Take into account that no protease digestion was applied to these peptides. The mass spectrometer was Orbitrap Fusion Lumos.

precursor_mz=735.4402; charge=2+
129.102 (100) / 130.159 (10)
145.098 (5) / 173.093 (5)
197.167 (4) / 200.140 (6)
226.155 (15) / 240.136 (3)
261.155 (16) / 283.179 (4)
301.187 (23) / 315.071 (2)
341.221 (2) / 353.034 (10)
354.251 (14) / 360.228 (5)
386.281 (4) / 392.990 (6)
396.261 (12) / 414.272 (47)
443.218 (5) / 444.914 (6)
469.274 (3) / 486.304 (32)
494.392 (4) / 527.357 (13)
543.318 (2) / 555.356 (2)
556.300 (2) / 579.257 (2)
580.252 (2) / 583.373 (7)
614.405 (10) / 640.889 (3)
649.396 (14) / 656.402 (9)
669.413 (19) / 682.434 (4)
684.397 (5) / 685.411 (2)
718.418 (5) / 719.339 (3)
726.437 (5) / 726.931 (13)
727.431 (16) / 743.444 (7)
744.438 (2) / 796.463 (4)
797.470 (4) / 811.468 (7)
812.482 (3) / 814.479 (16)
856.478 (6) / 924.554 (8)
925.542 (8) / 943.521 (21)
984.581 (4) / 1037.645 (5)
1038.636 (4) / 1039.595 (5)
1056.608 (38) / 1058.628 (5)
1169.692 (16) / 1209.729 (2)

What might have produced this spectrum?
TAKILEAEKPKKN (prob. 0.99)

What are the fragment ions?
414.272  b4+
1056.608  y9+
486.304  y4+
301.187  b3+
943.521  y8+
669.413  b12++
261.155  y2+
1169.692  y10+
727.431  b7+
814.479  y7+
226.155  int. KP
649.396  y11++
354.251  int. KPK
527.357  b5+
726.931  p-NH3++
396.261  b4-H2O+
614.405  y5+
656.402  b6+
743.444  y6+
856.478  b8+
200.140  int. AK
443.218  int. LEAE
726.437  p-H2O++
145.098  a2+
173.093  b2+
984.581  b9+
283.179  b3-H2O+
796.463  y7-H2O+
640.889  y11-NH3++
469.274  y4-NH3+
1209.729  b11+

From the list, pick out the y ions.
y2, y4, y5, y6, y7, y8, y9, y10 and y11.

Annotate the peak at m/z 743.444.
The identity of the m/z 743.444 peak is y6+: the last 6 residues (EKPKKN), charge 1+.